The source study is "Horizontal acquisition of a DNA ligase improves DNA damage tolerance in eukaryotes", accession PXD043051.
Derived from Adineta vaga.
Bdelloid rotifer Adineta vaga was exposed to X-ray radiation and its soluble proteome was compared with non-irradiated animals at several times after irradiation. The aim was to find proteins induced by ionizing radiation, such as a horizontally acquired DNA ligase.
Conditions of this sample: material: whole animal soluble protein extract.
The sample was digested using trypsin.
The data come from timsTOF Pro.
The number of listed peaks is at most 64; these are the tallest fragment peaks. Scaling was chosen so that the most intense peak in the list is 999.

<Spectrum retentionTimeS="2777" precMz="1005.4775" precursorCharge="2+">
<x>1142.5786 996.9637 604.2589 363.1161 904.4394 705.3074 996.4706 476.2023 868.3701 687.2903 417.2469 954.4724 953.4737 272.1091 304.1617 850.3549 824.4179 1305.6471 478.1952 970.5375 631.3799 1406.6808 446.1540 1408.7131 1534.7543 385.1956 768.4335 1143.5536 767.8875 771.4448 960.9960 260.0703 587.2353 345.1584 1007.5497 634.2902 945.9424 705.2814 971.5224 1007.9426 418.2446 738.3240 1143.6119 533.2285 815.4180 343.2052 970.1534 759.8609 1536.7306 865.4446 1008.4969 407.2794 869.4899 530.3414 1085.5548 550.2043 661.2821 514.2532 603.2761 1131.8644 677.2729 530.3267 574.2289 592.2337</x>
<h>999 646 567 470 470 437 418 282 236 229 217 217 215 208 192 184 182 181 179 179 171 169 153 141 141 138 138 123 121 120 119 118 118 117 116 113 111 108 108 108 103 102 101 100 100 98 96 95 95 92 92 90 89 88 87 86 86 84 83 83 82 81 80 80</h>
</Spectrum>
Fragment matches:
304.1617	y2
417.2469	y3
530.3267	y4
631.3799	y5
768.4335	y6
869.4899	y7
970.5375	y8
1085.5548	y9
1142.5786	y10
1305.6471	y11
1406.6808	y12
1534.7543	y13
767.8875	y13++
904.4394	y15++
476.2023	b4
604.2589	b5
705.3074	b6
868.3701	b7
587.2353	b5-NH3
687.2903	b6-H2O
850.3549	b7-H2O
996.4706	prec-H2O++
996.9637	prec-NH3++
345.1584	internal AC[Propionamide]V
Top candidate: MAC[Propionamide]VQTYGDTTHTLIER
Reliability: likely